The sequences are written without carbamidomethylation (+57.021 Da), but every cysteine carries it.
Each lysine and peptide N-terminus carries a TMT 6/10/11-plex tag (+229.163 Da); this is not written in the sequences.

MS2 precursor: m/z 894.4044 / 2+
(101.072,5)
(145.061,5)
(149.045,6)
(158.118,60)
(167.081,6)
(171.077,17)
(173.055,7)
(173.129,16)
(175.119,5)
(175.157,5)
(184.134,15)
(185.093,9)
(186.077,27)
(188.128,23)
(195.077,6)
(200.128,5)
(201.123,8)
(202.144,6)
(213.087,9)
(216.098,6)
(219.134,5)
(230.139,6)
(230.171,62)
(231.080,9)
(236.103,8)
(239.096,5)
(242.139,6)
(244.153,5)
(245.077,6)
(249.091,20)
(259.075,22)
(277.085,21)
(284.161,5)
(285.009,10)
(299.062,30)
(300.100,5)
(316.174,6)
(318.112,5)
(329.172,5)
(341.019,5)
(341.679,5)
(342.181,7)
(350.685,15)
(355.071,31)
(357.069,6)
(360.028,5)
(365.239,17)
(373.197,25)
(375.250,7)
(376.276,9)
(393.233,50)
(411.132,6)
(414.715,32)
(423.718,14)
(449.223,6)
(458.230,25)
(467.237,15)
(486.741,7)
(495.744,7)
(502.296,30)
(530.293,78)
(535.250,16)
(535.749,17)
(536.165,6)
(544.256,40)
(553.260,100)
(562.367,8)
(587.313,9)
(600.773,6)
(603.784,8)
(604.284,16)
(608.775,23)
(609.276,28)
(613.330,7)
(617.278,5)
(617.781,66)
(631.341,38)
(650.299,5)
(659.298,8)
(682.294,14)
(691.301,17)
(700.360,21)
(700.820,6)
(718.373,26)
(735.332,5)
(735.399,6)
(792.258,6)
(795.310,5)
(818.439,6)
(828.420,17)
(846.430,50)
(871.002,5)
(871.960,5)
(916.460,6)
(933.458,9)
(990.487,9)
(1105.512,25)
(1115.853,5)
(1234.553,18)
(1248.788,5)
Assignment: YHTSQSGDEM(ox)TSLS
Estimated confidence: 99%
Next best: -
Error: +3.4 ppm
Bonds covered: 11 of 13
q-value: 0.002
From protein: Heat shock protein HSP 90-beta (Hsp90ab1, P11499)
Position in protein: 457-470
Species: Mus musculus
Measured neutral mass: 1786.794 Da
Residues the ladder does not order: T11-S12, L13-S14
Fragment assignments: 101.072 is Q immonium, 145.061 is int. SG, 173.055 is int. GD, 201.123 is y(2)-H2O, 216.098 is int. SQ, 219.134 is y(2), 230.171 is whole tag, 231.080 is int. M(ox)T-H2O, 245.077 is int. DE, 249.091 is int. M(ox)T, 259.075 is int. EM(ox)-H2O, 277.085 is int. EM(ox), 365.239 is a(1), 393.233 is b(1), 486.741 is b(7)-H2O++, 495.744 is b(7)++, 502.296 is a(2), 530.293 is b(2), 544.256 is b(8)-H2O++, 553.260 is b(8)++, 608.775 is b(9)-H2O++, 609.276 is b(9)-H2O++ isotope, 613.330 is b(3)-H2O, 617.781 is b(9)++, 631.341 is b(3), 682.294 is b(10)-H2O++, 691.301 is b(10)++, 700.360 is b(4)-H2O, 718.373 is b(4), 818.439 is a(5), 828.420 is b(5)-H2O, 846.430 is b(5), 933.458 is b(6), 990.487 is b(7), 1105.512 is b(8), 1234.553 is b(9)

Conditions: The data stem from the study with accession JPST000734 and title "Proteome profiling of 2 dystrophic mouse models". The sample was taken from Mus musculus. The sample: strain: C57BL/6 background; material: tibialis anterior muscle; health: mixed: healthy and Duchenne muscular dystrophy models; time: 16 weeks of age; multiplexed genotypes: wild type, mdx, mdx52 (3 mice each); fraction: IEF fraction 35. The protease here was trypsin. Fragmentation by HCD; spectra measured on Q Exactive.